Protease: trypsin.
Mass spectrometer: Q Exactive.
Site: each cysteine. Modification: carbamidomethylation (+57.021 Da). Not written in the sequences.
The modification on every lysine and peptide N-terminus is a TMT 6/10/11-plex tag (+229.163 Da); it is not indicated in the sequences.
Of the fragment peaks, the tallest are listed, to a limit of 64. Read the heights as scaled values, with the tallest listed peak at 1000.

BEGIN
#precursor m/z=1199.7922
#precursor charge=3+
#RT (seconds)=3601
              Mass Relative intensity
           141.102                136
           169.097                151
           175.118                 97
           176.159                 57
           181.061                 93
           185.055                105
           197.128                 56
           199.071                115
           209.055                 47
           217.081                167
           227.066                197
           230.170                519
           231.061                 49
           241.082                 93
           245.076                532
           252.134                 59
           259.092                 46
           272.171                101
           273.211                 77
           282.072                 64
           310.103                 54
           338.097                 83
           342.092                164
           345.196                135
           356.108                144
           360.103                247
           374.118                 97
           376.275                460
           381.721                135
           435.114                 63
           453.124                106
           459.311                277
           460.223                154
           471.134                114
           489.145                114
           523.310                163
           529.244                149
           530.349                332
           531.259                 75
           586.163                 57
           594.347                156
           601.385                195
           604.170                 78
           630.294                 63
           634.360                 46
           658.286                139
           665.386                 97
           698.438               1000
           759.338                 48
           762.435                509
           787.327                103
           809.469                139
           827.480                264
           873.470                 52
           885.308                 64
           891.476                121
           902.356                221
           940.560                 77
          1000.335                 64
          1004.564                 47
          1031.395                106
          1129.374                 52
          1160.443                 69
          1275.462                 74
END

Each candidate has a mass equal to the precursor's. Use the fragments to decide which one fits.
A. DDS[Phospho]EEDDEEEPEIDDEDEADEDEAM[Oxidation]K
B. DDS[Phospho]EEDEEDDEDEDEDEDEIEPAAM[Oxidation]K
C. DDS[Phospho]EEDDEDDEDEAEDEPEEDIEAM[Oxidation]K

Answer: B
Ion types: b and y; matched: 7 for A, 13 for B and 7 for C.

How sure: confident
Annotated peaks:
* 376.275 = y1
* 523.310 = y2
* 594.347 = y3
* 665.386 = y4
* 762.435 = y5
* 381.721 = y5++
* 891.476 = y6
* 1004.564 = y7
* 345.196 = b1
* 460.223 = b2
* 885.308 = b5
* 1000.335 = b6
* 1129.374 = b7
* 459.311 = y2-CH4SO
* 530.349 = y3-CH4SO
* 601.385 = y4-CH4SO
* 698.438 = y5-CH4SO
* 827.480 = y6-CH4SO
* 873.470 = y6-H2O
* 940.560 = y7-CH4SO
* 529.244 = b3-H3PO4
* 658.286 = b4-H3PO4
* 787.327 = b5-H3PO4
* 902.356 = b6-H3PO4
* 1031.395 = b7-H3PO4
* 1160.443 = b8-H3PO4
* 1275.462 = b9-H3PO4
* 342.092 = internal EDD-H2O
* 356.108 = internal EED-H2O
* 360.103 = internal EDD
* 374.118 = internal EED
* 489.145 = internal DEED
* 230.170 = tag ion